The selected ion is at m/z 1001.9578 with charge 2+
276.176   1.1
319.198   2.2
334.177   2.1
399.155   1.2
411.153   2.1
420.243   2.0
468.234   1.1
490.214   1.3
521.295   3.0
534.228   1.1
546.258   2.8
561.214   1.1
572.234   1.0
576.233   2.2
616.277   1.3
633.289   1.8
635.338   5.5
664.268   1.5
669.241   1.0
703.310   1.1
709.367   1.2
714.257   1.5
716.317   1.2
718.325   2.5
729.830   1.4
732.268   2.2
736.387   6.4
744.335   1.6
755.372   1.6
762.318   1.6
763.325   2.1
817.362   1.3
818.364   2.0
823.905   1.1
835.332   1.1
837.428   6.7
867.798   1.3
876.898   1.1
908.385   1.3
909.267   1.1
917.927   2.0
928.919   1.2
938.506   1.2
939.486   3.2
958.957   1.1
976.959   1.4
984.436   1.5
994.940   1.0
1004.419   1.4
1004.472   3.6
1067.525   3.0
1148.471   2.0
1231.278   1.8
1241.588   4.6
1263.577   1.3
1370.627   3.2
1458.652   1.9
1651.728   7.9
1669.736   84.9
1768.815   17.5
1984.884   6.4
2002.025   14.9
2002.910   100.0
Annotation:
prec	2002.910
y16	1669.736
y17	1768.815
y16-H2O	1651.728
y8	837.428
y7	736.387
y6	635.338
y12	1241.588
y13	1370.627
y10	1067.525
y5	521.295
b5	546.258
y3	319.198
b3	334.177
y4	420.243
b11-H2O	1148.471
b6	633.289
Likeliest peptide: FSVPDSESSETTTNTTTAK - 99%
Modifications: none
Elemental formula: C82H131N21O37
Monoisotopic mass: 2001.9015 Da
Explained intensity: 74%
Backbone bonds with an ion: 12 of 18
Protein: Protein phosphatase 1 regulatory subunit 12B (PPP1R12B, O60237)
Residues: 755-773
Measured neutral mass: 2001.901 Da
Residues the ladder does not order: F1-S2, P4-D5, E10-T11, T17-K19

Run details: Biological source: Homo sapiens. Conditions of this sample: material: cerebral cortex; clinical group: chronic traumatic encephalopathy; extract: sarkosyl-insoluble fraction. enzyme=trypsin. Instrument: timsTOF Pro.